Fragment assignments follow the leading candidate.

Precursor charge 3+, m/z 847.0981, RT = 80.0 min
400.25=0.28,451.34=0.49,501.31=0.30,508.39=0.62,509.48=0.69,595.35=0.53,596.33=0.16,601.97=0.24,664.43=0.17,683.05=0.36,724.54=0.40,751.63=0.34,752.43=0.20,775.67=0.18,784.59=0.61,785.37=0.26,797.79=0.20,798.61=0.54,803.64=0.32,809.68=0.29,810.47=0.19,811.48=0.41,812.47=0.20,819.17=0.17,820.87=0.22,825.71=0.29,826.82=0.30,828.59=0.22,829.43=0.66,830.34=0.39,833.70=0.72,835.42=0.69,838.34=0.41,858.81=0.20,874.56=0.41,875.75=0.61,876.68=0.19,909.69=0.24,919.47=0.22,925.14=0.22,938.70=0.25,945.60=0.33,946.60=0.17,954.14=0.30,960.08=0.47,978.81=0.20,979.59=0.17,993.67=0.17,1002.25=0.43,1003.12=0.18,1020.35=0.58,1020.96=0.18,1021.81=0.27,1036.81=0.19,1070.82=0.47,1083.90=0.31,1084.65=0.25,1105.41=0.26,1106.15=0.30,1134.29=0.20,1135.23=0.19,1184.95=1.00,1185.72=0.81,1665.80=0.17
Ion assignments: 400.25 -> y3 +PQR, 501.31 -> y4 +T, 664.43 -> y5 +Y, 874.56 -> y7 +PI, 945.60 -> y8 +A, 751.63 -> b4, 919.47 -> b6 +PA, 724.54 -> b11++, 797.79 -> b12++ +M[+15.9949], 1665.80 -> b13 +A, 833.70 -> b13++, 938.70 -> b15++ +PI, 1020.35 -> b16++ +Y, 1070.82 -> b17++ +T, 752.43 -> b4 M+1, 946.60 -> y8 M+1
Match: [+304.2071]-GIEFPANDLDAM[+15.9949]APIYTPQR (fairly high)
Modifications: a TMTpro tag on the N-terminus and oxidation on M12; Elemental formula: C107[13C]7H176N26[15N]2O35S; Precursor error: -1.0 ppm; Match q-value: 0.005; Protein match: GH05942p (DmTOM1, Q9VSZ1); Protein positions: 154-173

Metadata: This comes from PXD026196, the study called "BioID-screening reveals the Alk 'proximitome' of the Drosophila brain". The specimen is from Drosophila melanogaster. The study maps proteins in proximity to the receptor tyrosine kinase Alk in the Drosophila larval brain by in vivo proximity labelling with BirA*, TurboID and miniTurbo fused to endogenous Alk via CRISPR/Cas9 knock-in. Biotinylated proteins were enriched on streptavidin and quantified by multiplexed TMTpro LC-MS/MS against control brains. Recorded for this sample: material: larval brain; extract: streptavidin pull-down of biotinylated proteins. For digestion, trypsin was used. Acquired on Orbitrap Fusion Lumos with CID. MS2 resolution: low (0.5 m/z tolerance).